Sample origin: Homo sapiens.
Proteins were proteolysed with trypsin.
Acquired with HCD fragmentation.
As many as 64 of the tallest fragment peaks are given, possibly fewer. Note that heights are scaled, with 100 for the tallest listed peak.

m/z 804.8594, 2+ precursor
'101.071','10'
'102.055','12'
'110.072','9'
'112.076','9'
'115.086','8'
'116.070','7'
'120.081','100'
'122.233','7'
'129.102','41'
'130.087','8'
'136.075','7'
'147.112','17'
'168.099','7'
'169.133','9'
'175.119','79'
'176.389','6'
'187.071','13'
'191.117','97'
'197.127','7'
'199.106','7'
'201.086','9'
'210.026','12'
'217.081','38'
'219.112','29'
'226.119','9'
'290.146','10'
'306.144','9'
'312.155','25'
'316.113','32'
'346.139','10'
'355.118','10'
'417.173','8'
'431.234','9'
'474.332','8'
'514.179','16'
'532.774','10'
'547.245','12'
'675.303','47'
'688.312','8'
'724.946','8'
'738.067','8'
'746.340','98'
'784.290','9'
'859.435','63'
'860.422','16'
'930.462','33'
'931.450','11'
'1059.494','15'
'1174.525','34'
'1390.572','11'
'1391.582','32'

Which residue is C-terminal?
Arginine, written R.

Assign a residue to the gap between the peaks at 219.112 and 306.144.
The match is serine (S): gap 87.032, residue mass 87.032.

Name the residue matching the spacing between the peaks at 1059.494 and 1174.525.
The residue mass of aspartate (D) is 115.027, which matches the gap of 115.031.

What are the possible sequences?
AFSEDEALAQQEN(+0.98)R
Assignment confidence: 0.98
Next best: nothing close

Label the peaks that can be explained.
  101.071 immonium Q
  102.055 immonium E
  120.081 immonium F
  175.119 y1
  191.117 a2
  201.086 int EA
  217.081 int SE
  219.112 b2
  290.146 y2
  306.144 b3
  316.113 int DEA
  417.173 b4-H2O
  547.245 y4
  675.303 y5
  746.340 y6
  930.462 y8
  1059.494 y9
  1174.525 y10